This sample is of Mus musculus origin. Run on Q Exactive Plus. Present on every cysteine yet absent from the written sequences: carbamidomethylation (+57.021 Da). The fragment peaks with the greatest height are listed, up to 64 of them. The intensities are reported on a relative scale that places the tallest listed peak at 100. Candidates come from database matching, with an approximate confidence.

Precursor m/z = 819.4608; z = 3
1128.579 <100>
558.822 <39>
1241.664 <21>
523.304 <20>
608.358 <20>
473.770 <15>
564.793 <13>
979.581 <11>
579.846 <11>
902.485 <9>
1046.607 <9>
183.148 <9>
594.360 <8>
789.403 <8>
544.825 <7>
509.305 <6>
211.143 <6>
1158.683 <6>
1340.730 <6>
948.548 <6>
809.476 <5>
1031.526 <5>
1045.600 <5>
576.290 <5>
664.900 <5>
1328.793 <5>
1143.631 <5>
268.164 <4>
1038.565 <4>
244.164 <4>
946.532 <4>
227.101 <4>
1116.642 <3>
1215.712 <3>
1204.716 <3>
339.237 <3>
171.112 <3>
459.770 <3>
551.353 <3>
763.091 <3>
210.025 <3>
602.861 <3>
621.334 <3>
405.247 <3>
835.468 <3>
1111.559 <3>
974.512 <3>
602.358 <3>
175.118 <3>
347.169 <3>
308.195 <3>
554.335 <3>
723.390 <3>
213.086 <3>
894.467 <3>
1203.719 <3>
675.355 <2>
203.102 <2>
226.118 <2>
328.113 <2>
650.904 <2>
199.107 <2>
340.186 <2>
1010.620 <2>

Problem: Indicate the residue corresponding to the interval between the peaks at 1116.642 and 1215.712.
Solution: For a gap of 99.070, the match is valine (V), with residue mass 99.068.

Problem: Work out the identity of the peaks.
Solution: 175.118: y(1) +R | 576.290: y(4) +QCL | 675.355: y(5) +V | 789.403: y(6) +N | 902.485: y(7) +L | 1031.526: y(8) +E | 1128.579: y(9) +P | 564.793: y(9)(2+) | 1241.664: y(10) +I | 621.334: y(10)(2+) | 1340.730: y(11) +V | 974.512: y(16)(2+) | 1038.565: y(17)(2+) +K | 1143.631: y(19)(2+) +PL | 171.112: b(2) +GL | 268.164: b(3) +P | 979.581: b(9) | 1116.642: b(10) +H | 558.822: b(10)(2+) | 1215.712: b(11) +V | 608.358: b(11)(2+) | 1328.793: b(12) +I | 664.900: b(12)(2+) | 1111.559: y(9)-NH3 | 183.148: internal LP-CO | 199.107: internal PE-CO | 211.143: internal LP | 227.101: internal PE | 339.237: internal PLK | 340.186: internal IPE

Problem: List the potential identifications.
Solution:
  GLPLKEVLEHVIPELNVQCLR: 99%

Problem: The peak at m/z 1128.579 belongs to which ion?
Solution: The annotation at m/z 1128.579 is y(9), which stands for the last 9 residues (PELNVQCLR), charge 1+.

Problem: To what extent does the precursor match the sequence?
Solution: That is an error of -0.6 ppm, since the calculated m/z is 819.4613.

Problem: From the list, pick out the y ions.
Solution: y1, y4, y5, y6, y7, y8, y9, y10, y11, y16, y17 and y19.

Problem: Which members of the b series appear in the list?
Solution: b2, b3, b9, b10, b11 and b12.